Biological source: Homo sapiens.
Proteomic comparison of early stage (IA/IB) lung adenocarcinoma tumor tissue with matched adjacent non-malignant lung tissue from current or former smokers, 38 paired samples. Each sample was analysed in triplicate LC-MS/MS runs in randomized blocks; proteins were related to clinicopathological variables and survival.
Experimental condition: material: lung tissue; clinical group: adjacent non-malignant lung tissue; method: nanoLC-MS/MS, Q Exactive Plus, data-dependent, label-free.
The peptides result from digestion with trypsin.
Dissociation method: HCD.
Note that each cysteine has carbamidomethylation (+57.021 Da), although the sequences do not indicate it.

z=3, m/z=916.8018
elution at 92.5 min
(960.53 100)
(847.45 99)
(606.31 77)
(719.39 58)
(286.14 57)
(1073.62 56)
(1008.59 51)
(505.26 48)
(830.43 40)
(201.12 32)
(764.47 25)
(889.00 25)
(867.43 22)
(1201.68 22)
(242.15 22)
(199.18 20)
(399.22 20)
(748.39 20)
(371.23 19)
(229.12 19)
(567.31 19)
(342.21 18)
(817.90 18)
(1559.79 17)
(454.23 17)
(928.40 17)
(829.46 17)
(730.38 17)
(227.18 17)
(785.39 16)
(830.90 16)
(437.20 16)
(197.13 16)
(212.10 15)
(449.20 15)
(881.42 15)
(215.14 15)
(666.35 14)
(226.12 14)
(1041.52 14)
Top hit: GIDIYSVGIGDVDDQQLIQITGTAEK
Assignment confidence: 0.90
Other contenders: none
Modifications: none | Molecular formula: C119H194N30O44 | Mass error: -1.1 ppm | Bond coverage: 11 of 25 | Order not fixed by the main ion series: G1-D3, Y5-V7, G8-V12, D13-Q15, G22-K26
Identified fragments:
(960.53 100) y9+
(847.45 99) y8+
(606.31 77) y6+
(719.39 58) y7+
(286.14 57) b3+
(1073.62 56) y10+
(1008.59 51) ?
(505.26 48) y5+
(830.43 40) y8-NH3+
(201.12 32) internal ID-CO
(764.47 25) ?
(889.00 25) ?
(867.43 22) ?
(1201.68 22) y11+
(242.15 22) internal QL
(199.18 20) internal LI-CO
(399.22 20) b4+
(748.39 20) b7+
(371.23 19) a4+
(229.12 19) internal ID
(567.31 19) ?
(342.21 18) ?
(817.90 18) ?
(1559.79 17) y14+
(454.23 17) ?
(928.40 17) ?
(829.46 17) ?
(730.38 17) b7-H2O+
(227.18 17) internal LI
(785.39 16) ?
(830.90 16) ?
(437.20 16) ?
(197.13 16) internal IT-H2O
(212.10 15) ?
(449.20 15) ?
(881.42 15) ?
(215.14 15) internal IT
(666.35 14) ?
(226.12 14) ?
(1041.52 14) ?